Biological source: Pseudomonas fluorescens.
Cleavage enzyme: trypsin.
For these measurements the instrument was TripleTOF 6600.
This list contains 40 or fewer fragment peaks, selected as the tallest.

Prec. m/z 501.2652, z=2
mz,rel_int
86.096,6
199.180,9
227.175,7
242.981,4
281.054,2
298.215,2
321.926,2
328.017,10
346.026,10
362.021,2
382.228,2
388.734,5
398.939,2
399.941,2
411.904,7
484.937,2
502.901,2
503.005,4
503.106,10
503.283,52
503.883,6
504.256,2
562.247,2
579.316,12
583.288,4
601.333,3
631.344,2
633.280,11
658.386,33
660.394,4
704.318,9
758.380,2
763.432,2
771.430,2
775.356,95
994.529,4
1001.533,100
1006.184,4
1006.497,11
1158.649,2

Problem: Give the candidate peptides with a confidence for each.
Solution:
#1 LIAAAEEER (99%)

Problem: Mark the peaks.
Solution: 86.096: imm. L/I, 199.180: a_2, 227.175: b_2, 298.215: b_3, 562.247: y_4, 633.280: y_5, 704.318: y_6, 775.356: y_7

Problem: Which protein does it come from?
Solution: Carbamoyltransferase (U0037_02380, A0ACD4XU88), residues 26 to 34 (not unique: other genes encoding it, 14).